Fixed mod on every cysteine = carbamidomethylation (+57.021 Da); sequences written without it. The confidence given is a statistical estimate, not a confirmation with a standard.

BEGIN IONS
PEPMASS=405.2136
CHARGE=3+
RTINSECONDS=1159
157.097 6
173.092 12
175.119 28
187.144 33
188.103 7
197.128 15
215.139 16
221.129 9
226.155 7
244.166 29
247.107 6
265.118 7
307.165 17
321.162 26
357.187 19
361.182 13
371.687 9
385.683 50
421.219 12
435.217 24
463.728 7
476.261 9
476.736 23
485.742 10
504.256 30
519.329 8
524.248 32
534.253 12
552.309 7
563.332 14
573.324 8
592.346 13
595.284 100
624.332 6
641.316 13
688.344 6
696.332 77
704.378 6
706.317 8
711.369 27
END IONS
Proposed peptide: RAEFHEVTPK (fairly high)
PTMs: none | Molecular formula: C54H84N16O16 | Error: -5.1 ppm | Matched intensity: 33% | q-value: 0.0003 | Protein: Reverse gyrase 2 (rgy2, O67226) | Taxon: Aquifex aeolicus
Assigned peaks:
  244.17 y2
  573.32 y5
  357.19 b3
  504.26 b4
  641.32 b5
  321.16 b5++
  385.68 b6++
  435.22 b7++
  485.74 b8++
  226.16 y2-H2O
  476.74 b8-H2O++
  476.26 a4
Another precursor seems to contribute: ITAYADR [z=2] - y1 175.12, b2 215.14, y3 361.18, y4 524.25, y5 595.28, y6 696.33

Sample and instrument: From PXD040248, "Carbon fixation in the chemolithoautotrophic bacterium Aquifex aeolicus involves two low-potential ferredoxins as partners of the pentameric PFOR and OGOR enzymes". Source organism: Aquifex aeolicus. Conditions of this sample: strain: VF5; material: cells; medium: SME mineral medium with H2/CO2 and thiosulfate; time: late exponential phase; extract: soluble fraction. Cleaved with trypsin. Mass spectrometer: Q Exactive. Fragmentation method: HCD.